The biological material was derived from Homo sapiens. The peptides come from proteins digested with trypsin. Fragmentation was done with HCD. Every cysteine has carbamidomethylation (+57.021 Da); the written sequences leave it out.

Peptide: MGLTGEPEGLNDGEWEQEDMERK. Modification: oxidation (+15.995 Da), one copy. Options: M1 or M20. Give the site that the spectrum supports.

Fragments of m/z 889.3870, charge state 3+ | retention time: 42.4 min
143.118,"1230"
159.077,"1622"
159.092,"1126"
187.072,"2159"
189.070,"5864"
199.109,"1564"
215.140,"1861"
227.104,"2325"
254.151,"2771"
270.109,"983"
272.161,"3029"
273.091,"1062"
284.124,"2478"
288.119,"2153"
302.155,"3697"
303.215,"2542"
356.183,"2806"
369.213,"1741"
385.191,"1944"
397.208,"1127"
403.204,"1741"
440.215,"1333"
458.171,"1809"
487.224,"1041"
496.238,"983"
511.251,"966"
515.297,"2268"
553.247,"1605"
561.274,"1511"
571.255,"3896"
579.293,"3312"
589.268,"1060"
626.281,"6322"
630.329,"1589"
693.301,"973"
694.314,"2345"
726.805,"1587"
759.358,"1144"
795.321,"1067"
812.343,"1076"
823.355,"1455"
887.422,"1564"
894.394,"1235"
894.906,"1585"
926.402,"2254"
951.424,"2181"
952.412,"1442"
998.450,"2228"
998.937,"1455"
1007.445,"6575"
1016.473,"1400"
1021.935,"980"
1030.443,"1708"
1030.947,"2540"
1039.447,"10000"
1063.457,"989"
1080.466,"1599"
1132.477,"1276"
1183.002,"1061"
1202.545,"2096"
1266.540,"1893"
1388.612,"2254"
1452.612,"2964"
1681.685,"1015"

The observation of b2 at 189.070, b3 at 302.155 and y17^2 at 1039.447 is consistent with M20 and inconsistent with M1. The site is M20, that is, MGLTGEPEGLNDGEWEQEDM[Oxidation]ERK.

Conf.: 0.99
Annotation: y2 (303.215), y4 (579.293), y7 (951.424), y8 (1080.466), y9 (1266.540), y11 (1452.612), y11^2 (726.805), y13 (1681.685), y15^2 (926.402), y17^2 (1039.447), y19^2 (1132.477), y20^2 (1183.002), b2 (189.070), b3 (302.155), b4 (403.204), b6 (589.268), y4-64 (515.297), y7-64 (887.422), y8-64 (1016.473), y9-64 (1202.545), y11-64 (1388.612), y15-64^2 (894.394), y17-64^2 (1007.445), y17-18^2 (1030.443), b4-18 (385.191), b6-18 (571.255), a6 (561.274), internal-TG (159.077), internal-GE (187.072), internal-EP-28 (199.109), internal-LT (215.140), internal-EP (227.104), internal-GLT-18 (254.151), internal-TGE-18 (270.109), internal-GLT (272.161), internal-GEP (284.124), internal-TGE (288.119), internal-PEGL (397.208), internal-PEGLN (511.251), internal-PEGLND (626.281), W immonium (159.092), y17-18^2 M+1 (1030.947)